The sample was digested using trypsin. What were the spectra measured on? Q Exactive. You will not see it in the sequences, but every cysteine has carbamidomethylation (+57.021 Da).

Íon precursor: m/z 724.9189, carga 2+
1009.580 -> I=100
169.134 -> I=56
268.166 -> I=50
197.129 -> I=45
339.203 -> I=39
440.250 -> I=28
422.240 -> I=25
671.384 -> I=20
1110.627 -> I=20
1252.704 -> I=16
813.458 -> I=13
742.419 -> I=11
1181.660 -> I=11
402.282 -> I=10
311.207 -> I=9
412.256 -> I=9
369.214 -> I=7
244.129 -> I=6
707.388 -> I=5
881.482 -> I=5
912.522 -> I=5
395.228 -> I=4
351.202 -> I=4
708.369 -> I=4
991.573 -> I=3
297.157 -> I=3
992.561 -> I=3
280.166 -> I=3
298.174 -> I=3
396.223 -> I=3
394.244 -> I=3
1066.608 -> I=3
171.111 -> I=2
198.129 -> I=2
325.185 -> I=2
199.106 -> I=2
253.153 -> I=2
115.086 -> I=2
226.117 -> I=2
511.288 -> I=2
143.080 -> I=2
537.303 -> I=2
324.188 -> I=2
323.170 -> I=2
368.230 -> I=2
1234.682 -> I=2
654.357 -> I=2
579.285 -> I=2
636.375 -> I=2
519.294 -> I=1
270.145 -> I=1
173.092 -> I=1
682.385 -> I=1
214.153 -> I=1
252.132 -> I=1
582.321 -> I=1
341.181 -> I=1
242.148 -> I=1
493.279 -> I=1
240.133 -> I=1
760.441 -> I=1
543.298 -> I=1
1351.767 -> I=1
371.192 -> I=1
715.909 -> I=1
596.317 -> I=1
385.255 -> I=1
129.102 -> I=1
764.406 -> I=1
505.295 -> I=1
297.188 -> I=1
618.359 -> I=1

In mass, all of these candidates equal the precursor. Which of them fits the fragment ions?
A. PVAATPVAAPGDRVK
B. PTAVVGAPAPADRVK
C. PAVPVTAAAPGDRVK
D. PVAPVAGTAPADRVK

The answer is A, PVAATPVAAPGDRVK. Match counts for b and y ions: 17 for A, 5 for B, 9 for C and 7 for D.

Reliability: fairly confident
Matched peaks: 1009.58: y10; 169.13: a2; 268.17: b3; 197.13: b2; 339.20: b4; 440.25: b5; 422.24: b5-H2O; 671.38: y6; 1110.63: y11; 1252.70: y13; 813.46: y8; 742.42: y7; 1181.66: y12; 402.28: y3; 311.21: a4; 412.26: a5; 369.21: int ATPV; 244.13: int AAT; 912.52: y9; 991.57: y10-H2O; 297.16: int AAPG; 992.56: y10-NH3; 280.17: int TPV-H2O; 298.17: int TPV; 171.11: int VA; 199.11: int TP; 115.09: int AA-CO; 226.12: int APG; 143.08: int AA; 537.30: b6; 1234.68: y13-H2O; 654.36: y6-NH3; 636.38: b7; 519.29: b6-H2O; 270.15: int ATP; 173.09: int AT; 252.13: int ATP-H2O; 341.18: int AATP; 242.15: int VAA; 493.28: int PVAAPG; 240.13: int AAP; 760.44: b9-H2O; 1351.77: y14; 715.91: precursor-H2O^2; 385.26: y3-NH3; 129.10: y1-H2O; 505.30: y10^2; 618.36: b7-H2O